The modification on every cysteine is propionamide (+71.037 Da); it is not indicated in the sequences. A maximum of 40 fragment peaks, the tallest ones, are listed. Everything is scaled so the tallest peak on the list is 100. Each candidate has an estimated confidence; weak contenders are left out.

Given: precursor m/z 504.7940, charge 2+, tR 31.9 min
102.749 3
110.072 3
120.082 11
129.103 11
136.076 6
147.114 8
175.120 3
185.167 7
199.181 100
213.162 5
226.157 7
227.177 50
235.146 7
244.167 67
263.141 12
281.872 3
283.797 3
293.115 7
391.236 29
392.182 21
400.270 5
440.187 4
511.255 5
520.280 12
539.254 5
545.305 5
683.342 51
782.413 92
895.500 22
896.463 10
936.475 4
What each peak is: y1 at 147.11; y2 at 244.17; y3 at 391.24; y4 at 520.28; y5 at 683.34; y6 at 782.41; y7 at 895.50; b2 at 227.18; y1-H2O at 129.10; y2-H2O at 226.16; a2 at 199.18; LV-CO internal at 185.17; LV internal at 213.16; VY-CO internal at 235.15; VY internal at 263.14; YE internal at 293.12; VYE internal at 392.18; YEF internal at 440.19; VYEF internal at 539.25; Imm-F at 120.08; Imm-Y at 136.08
Ranked matches:
- LLVYEFPK	99%
Calculated monoisotopic mass: 1007.5692 Da
Error: +4.2 ppm
Share of listed intensity explained: 92%
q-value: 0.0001
Measured neutral mass: 1007.573 Da
Order not shown by the fragments: none

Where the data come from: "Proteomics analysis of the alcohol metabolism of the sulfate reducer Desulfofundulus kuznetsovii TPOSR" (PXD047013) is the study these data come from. Sample source (organism): Desulfofundulus sp. TPOSR. The sample: strain: TPOSR (DSM 110707); genome: GCF_011393055.1; material: cells; treatment: lactate (20 mM) as electron donor; time: mid-exponential phase. Proteins were proteolysed with trypsin. The instrument in this experiment was Orbitrap Exploris 480; ions were fragmented by HCD.